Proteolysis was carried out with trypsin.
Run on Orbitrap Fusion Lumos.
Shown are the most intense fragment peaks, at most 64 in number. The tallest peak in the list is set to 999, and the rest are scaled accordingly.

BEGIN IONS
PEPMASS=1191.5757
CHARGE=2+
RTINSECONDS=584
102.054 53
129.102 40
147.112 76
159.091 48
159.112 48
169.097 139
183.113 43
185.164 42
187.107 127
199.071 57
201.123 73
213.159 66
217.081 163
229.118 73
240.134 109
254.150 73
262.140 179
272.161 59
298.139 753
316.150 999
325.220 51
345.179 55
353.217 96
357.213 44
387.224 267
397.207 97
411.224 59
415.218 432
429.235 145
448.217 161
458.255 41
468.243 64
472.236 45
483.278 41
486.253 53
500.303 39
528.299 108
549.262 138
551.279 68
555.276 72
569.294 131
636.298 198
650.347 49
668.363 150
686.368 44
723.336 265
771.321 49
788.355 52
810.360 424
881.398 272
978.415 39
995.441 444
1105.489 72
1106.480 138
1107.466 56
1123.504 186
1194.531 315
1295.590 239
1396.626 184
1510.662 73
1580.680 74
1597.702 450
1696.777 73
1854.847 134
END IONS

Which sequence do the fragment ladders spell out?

Precursor at m/z 1191.5757 and 2+, hence neutral mass 2381.137 Da.

y series, read from the C-terminus, beginning at water plus a proton (19.018):
y1 147.112: +128.094 = K
y2 262.140: +115.028 = D
y3 448.217: +186.077 = W
y4 549.262: +101.045 = T
y5 636.298: +87.036 = S
y6 723.336: +87.038 = S
y7 810.360: +87.024 = S
y8 881.398: +71.038 = A
y9 995.441: +114.043 = N
y10 1123.504: +128.063 = Q
y11 1194.531: +71.027 = A
y12 1295.590: +101.059 = T
y13 1396.626: +101.036 = T
y14 1510.662: +114.036 = N
y15 1597.702: +87.040 = S
y16 1696.777: +99.075 = V
y18 1854.847: +158.070 = possibly A + S, or G + T (order not shown)
What is left from the last y ion to MH+: 527.30 = an unassigned stretch

Here is the b series, read from the N-terminus and starting from a proton (1.007):
b2 187.107: +186.100 = possibly S + V (order not shown)
b3 316.150: +129.043 = E
b4 415.218: +99.068 = V
b5 528.299: +113.081 = L/I
b7 686.368: +158.069 = possibly A + S, or G + T (order not shown)

These singly charged ions give only part of the sequence: [gap 186.100]EVL[gap 158.069]VSNTTAQNASSSTWDK. I and L are not distinguished.

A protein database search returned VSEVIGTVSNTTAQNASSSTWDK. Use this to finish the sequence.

Gap 186.100 -> VS (186.100)
Gap 158.069 -> GT (158.069)
Whole peptide: calculated 2381.135 Da, measured 2381.137.

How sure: 99%
Fragment ions: 147.112 [y1], 262.140 [y2], 448.217 [y3], 549.262 [y4], 636.298 [y5], 723.336 [y6], 810.360 [y7], 881.398 [y8], 995.441 [y9], 1123.504 [y10], 1194.531 [y11], 1295.590 [y12], 1396.626 [y13], 1510.662 [y14], 1597.702 [y15], 1696.777 [y16], 1854.847 [y18], 187.107 [b2], 316.150 [b3], 415.218 [b4], 528.299 [b5], 686.368 [b7], 129.102 [y1-H2O], 978.415 [y9-NH3], 1105.489 [y10-H2O], 1106.480 [y10-NH3], 1580.680 [y15-NH3], 169.097 [b2-H2O], 298.139 [b3-H2O], 397.207 [b4-H2O], 668.363 [b7-H2O], 159.112 [a2], 387.224 [a4], 500.303 [a5], 183.113 [internal TV-H2O], 185.164 [internal VI-CO], 199.071 [internal SE-H2O], 201.123 [internal TV], 213.159 [internal VI], 217.081 [internal SE], 229.118 [internal EV], 254.150 [internal IGT-H2O], 272.161 [internal IGT], 345.179 [internal GTVS], 429.235 [internal SEVI], 102.054 [immonium E], 159.091 [immonium W]